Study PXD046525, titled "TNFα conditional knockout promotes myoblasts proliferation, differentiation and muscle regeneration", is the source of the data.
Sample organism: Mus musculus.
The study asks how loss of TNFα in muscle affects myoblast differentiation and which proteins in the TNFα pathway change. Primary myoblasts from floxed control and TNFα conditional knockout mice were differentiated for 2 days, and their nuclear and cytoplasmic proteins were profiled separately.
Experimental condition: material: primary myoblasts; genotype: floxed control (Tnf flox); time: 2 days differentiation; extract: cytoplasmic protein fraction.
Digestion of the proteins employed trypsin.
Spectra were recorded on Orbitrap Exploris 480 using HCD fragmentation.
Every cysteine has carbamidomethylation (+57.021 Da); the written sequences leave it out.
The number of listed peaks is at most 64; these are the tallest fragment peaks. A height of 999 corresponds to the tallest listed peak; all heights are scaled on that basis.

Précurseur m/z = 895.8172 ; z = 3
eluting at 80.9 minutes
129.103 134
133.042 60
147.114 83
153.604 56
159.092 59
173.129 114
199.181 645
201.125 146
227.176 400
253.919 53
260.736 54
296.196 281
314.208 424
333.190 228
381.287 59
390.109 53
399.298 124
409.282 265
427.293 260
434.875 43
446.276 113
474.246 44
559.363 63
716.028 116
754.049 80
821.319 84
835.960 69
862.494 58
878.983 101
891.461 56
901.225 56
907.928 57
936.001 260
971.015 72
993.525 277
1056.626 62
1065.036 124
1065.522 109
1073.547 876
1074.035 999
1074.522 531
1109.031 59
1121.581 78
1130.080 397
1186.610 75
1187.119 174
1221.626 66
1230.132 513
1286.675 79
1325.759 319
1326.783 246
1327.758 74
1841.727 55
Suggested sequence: ILSLICN(+0.98)NSSEKPTAQQLQILWK
Chance of being right: 90%
Alternative assignments: ILSLICNN(+0.98)SSEKPTAQQLQILWK (prob. 10%)
PTMs: deamidation on N7; Elemental formula: C119H197N31O37S; Calculated mass: 2684.4207 Da; Mass error: +3.4 ppm; Explained intensity: 69%; Backbone bonds with an ion: 14 of 22; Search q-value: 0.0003; Protein's organism: Mus musculus; Observed mass: 2684.430 Da; Order not shown by the fragments: S9-K12, P13-A15, Q16-Q19
Fragment assignments for the first candidate: 147.114 -> y1, 333.190 -> y2, 446.276 -> y3, 559.363 -> y4, 1056.626 -> y8, 1325.759 -> y11, 878.983 -> y15^2, 936.001 -> y16^2, 993.525 -> y17^2, 1073.547 -> y18^2, 1130.080 -> y19^2, 1186.610 -> y20^2, 1230.132 -> y21^2, 1286.675 -> y22^2, 227.176 -> b2, 314.208 -> b3, 427.293 -> b4, 129.103 -> y1-H2O, 1065.036 -> y18-NH3^2, 1121.581 -> y19-NH3^2, 1221.626 -> y21-NH3^2, 296.196 -> b3-H2O, 409.282 -> b4-H2O, 199.181 -> a2, 399.298 -> a4, 173.129 -> int LS-CO, 201.125 -> int LS, 390.109 -> int CN(+0.98)N, 133.042 -> Imm-C(cam), 159.092 -> Imm-W, 1187.119 -> y20^2 13C